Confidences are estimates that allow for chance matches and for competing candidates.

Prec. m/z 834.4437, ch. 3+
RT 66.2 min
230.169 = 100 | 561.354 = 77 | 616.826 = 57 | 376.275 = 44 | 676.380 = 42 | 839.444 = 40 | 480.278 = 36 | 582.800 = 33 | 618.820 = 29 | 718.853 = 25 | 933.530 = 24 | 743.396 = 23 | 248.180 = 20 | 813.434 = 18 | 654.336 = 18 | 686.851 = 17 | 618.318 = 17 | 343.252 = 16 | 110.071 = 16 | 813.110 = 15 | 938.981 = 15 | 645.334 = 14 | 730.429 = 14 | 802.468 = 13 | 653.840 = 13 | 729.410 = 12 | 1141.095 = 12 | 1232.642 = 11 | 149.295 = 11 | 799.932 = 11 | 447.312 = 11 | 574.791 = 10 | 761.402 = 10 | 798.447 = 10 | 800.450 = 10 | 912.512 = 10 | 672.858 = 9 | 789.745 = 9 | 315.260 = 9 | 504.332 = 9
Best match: (+229.16)-ITFRPDSADGM(+15.99)LLYN(+0.98)GQK(+229.16)
Reliability: high, 99%
Modified residues: a TMT 6/10/11-plex tag on the N-terminus, oxidation on M11, deamidation on N15 and a TMT 6/10/11-plex tag on K18; Theoretical neutral mass: 2500.3038 Da; Error: +2.2 ppm; Intensity explained: 56%; Cleavages seen: 10 of 17; Neutral mass: 2500.309 Da
Annotated peaks:
- cleaved tag, 230.169
- a1+, 315.260
- b1+, 343.252
- y1+, 376.275
- b6++, 480.278
- y2+, 504.332
- y3+, 561.354
- b9++, 616.826
- b10++, 645.334
- y4+, 676.380
- b11++, 718.853
- precursor-CH4SO+++, 813.110
- y5+, 839.444
- b9+, 1232.642

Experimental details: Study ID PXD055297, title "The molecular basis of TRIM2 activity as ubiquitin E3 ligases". The study's record names Homo sapiens and Mus musculus. Sample details: method: TMT isobaric labelling, high pH reversed-phase fractionation, nanoLC-MS/MS DDA; fraction: fraction 3. The protease here was trypsin. Acquired with HCD fragmentation.